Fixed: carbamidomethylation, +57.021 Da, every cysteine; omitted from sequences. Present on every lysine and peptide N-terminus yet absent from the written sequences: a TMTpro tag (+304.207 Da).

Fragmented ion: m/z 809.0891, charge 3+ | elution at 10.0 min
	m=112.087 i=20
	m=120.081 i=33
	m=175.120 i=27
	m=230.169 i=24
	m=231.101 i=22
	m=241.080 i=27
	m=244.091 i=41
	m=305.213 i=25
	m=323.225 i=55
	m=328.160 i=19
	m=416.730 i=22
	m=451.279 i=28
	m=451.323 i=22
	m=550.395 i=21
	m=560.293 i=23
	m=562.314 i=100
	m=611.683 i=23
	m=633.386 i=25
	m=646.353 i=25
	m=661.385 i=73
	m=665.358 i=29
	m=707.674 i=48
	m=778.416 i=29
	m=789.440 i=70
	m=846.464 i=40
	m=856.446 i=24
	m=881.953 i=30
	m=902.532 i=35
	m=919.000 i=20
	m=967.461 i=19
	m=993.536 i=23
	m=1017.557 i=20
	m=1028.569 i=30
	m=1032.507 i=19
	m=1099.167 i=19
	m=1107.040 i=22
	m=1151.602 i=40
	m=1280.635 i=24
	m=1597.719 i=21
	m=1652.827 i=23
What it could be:
1. EQVQLDQETGFSITELQR - high
Mods: only the fixed ones; Error: -0.1 ppm; Intensity explained: 50%; Bond coverage: 11 of 17; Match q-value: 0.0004; Observed mass: 2424.245 Da; Residues whose order the peaks leave open: E1-Q2, T9-G10, S12-I13, T14-Q17
Peak assignments:
	m=112.087 i=20 imm. R-NH3
	m=120.081 i=33 imm. F
	m=175.120 i=27 y1
	m=230.169 i=24 unknown
	m=231.101 i=22 unknown
	m=241.080 i=27 unknown
	m=244.091 i=41 int(DQ)
	m=305.213 i=25 cleaved tag
	m=323.225 i=55 unknown
	m=328.160 i=19 unknown
	m=416.730 i=22 unknown
	m=451.279 i=28 unknown
	m=451.323 i=22 unknown
	m=550.395 i=21 unknown
	m=560.293 i=23 unknown
	m=562.314 i=100 b2
	m=611.683 i=23 unknown
	m=633.386 i=25 a3
	m=646.353 i=25 y5
	m=661.385 i=73 b3
	m=665.358 i=29 unknown
	m=707.674 i=48 unknown
	m=778.416 i=29 unknown
	m=789.440 i=70 b4
	m=846.464 i=40 y7
	m=856.446 i=24 unknown
	m=881.953 i=30 unknown
	m=902.532 i=35 b5
	m=919.000 i=20 unknown
	m=967.461 i=19 unknown
	m=993.536 i=23 y8
	m=1017.557 i=20 b6
	m=1028.569 i=30 unknown
	m=1032.507 i=19 unknown
	m=1099.167 i=19 unknown
	m=1107.040 i=22 unknown
	m=1151.602 i=40 y10
	m=1280.635 i=24 y11
	m=1597.719 i=21 unknown
	m=1652.827 i=23 unknown

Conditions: The sample derives from Homo sapiens. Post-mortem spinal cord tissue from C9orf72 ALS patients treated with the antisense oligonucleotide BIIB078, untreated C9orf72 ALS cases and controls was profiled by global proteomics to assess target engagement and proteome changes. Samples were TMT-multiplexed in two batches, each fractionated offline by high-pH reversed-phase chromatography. Experimental condition: run type: fraction series; material: spinal cord tissue; extract: high-pH reversed-phase peptide fraction; fraction: 54. The protease here was trypsin. Instrument: Orbitrap Astral (fragmentation by HCD).